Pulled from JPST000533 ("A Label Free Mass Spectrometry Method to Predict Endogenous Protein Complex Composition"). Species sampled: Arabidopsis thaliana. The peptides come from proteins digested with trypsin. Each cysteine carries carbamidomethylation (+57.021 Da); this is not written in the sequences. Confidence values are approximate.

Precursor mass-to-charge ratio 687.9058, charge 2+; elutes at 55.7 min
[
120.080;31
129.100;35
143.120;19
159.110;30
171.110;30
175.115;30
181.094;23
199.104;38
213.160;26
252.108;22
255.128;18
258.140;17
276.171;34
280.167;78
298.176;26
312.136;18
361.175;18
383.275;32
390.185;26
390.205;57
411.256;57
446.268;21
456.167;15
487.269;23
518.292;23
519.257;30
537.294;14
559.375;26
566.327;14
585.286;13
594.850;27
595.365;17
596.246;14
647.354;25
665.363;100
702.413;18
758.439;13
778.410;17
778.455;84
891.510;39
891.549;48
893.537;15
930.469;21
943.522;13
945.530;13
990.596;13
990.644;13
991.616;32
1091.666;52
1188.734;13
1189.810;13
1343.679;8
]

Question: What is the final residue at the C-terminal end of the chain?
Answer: Lysine [K].

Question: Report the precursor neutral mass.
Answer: Subtract 1.00728 from the m/z and multiply the result by 2: 1373.797 Da.

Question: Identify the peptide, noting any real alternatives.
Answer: SVPTVIIFKGGEK (confidence 99%)

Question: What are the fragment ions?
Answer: 120.08 (Imm-F) | 159.11 (a2) | 258.14 (y2-H2O) | 280.17 (int VPT-H2O) | 298.18 (int VPT) | 390.21 (y4) | 446.27 (y8²⁺) | 518.29 (y5) | 594.85 (y11²⁺) | 647.35 (y6-H2O) | 665.36 (y6) | 778.46 (y7) | 990.60 (y9) | 1091.67 (y10)

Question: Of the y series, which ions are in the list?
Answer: y4, y5, y6, y7, y8, y9, y10 and y11.